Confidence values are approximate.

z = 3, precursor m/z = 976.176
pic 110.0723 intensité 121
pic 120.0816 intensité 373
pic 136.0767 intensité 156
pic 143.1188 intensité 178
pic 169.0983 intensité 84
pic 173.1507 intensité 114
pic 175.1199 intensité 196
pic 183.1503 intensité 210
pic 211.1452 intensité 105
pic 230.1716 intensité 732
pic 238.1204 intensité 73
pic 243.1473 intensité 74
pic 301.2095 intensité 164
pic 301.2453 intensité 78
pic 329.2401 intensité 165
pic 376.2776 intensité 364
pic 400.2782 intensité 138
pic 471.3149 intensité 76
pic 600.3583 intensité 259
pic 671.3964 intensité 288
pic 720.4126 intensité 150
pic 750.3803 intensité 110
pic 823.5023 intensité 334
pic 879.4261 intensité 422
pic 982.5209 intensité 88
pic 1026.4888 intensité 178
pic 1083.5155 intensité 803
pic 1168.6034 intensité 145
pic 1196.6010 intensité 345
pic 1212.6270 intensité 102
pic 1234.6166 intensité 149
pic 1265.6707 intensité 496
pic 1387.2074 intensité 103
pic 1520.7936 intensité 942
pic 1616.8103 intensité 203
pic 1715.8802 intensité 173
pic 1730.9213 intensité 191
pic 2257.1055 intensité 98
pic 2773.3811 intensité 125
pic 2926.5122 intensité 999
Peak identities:
175.1199	y1 +R
823.5023	y5
1168.6034	y8 +TED
1265.6707	y9 +P
1520.7936	y12 +PSA
1730.9213	y14 +PL
329.2401	b1 +(tmt)-V
750.3803	b5
879.4261	b6 +E
1026.4888	b7 +F
1083.5155	b8 +G
1196.6010	b9 +I
301.2453	a1
2926.5122	p
169.0983	int. AP
183.1503	int. IP-CO
211.1452	int. IP
120.0816	imm. F
136.0767	imm. Y
230.1716	cleaved tag
Candidates, best first: {"(tmt)-VFC(cam)GGEFGIPLPSAPTEDAGK(tmt)YR": "high, 99%"}
PTMs: a TMT 6/10/11-plex tag on the N-terminus, carbamidomethylation on C3 and a TMT 6/10/11-plex tag on K21
Chemical formula: C127[13C]8H206N30[15N]2O38S
Calculated mass: 2925.5101 Da
Protein match: Nitrous-oxide reductase (nosZ, Q59105)
Location: 207-229
Protein's organism: Cupriavidus necator

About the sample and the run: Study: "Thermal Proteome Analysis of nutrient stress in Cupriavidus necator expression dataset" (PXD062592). Organism(s): Cupriavidus necator H16. Recorded for this sample: strain: H16; material: cells. Digestion of the proteins employed trypsin. The measurements were made on Q Exactive. Fragment m/z values are singly charged equivalents where a charge could be assigned, and as recorded otherwise.